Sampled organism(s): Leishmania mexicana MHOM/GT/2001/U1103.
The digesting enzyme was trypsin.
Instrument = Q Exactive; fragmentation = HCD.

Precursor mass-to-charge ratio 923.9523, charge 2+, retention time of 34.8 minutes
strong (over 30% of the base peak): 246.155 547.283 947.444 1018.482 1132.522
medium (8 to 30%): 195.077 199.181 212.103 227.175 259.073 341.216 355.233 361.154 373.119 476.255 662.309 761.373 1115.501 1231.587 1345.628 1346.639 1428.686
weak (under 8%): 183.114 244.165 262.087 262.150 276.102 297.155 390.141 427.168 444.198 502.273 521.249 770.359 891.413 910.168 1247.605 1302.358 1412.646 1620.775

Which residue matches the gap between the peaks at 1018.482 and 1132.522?
Subtraction gives 114.040, which matches the residue mass of asparagine (N) (114.043).

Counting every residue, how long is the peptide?
17 residues.

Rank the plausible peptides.
LLQM[Oxidation]NVNAGEVDATEAR (99%)

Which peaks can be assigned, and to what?
199.18: a2
227.18: b2
246.16: y2
262.09: M[Oxidation]N internal
276.10: QM[Oxidation] internal
355.23: b3
361.15: M[Oxidation]NV internal
390.14: QM[Oxidation]N internal
502.27: b4
547.28: y5
662.31: y6
761.37: y7
947.44: y9
1018.48: y10
1115.50: y11-NH3
1132.52: y11
1231.59: y12
1345.63: y13
1346.64: y13+i

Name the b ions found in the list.
b2, b3 and b4.

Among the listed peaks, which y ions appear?
y2, y5, y6, y7, y9, y10, y11, y12 and y13.

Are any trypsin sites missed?
None were missed.